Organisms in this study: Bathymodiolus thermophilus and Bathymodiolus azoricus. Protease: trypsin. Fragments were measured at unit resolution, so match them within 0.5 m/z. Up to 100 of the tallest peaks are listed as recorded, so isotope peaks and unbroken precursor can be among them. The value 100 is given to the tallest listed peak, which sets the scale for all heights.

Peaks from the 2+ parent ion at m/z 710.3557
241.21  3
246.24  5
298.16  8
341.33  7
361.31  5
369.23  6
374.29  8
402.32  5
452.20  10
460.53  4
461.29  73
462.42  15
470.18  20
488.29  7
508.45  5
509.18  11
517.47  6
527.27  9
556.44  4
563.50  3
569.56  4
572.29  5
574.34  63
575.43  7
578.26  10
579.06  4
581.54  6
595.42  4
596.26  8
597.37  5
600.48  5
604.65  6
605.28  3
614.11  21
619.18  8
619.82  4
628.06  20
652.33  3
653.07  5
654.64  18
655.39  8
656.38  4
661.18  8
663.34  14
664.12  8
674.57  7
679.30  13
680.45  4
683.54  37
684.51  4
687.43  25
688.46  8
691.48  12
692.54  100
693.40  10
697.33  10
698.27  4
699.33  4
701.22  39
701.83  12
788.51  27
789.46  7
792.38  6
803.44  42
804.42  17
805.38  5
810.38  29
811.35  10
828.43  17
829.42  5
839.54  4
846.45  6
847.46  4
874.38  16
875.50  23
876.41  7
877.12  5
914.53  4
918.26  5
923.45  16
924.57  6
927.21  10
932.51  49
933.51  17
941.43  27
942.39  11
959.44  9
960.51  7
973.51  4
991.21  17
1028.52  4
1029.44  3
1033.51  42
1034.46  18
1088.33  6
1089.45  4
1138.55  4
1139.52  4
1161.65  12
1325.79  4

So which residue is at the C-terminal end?
Arginine, R.

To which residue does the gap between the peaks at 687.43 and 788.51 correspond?
The residue matching the gap of 101.08 is threonine (T), residue mass 101.05.

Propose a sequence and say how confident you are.
* EEGATGSTIISQAR	firm

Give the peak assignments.
241.21 b2-H2O, 246.24 y2, 298.16 b3-H2O, 369.23 b4-H2O, 374.29 y3, 461.29 y4, 462.42 y4 isotope, 470.18 b5-H2O, 488.29 b5, 527.27 b6-H2O, 574.34 y5, 575.43 y5 isotope, 687.43 y6, 688.46 y6 isotope, 701.22 precursor-H2O++, 788.51 y7, 789.46 y7 isotope, 828.43 b9-H2O, 829.42 b9-H2O isotope, 846.45 b9, 847.46 b9 isotope, 875.50 y8, 876.41 y8 isotope, 914.53 y9-H2O, 932.51 y9, 933.51 y9 isotope, 941.43 b10-H2O, 942.39 b10-H2O isotope, 959.44 b10, 960.51 b10 isotope, 1028.52 b11-H2O, 1029.44 b11-H2O isotope, 1033.51 y10, 1034.46 y10 isotope, 1161.65 y12

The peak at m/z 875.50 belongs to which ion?
What appears at m/z 875.50 is y8, namely the last 8 residues (STIISQAR), charge 1+.

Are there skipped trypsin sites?
The peptide contains none.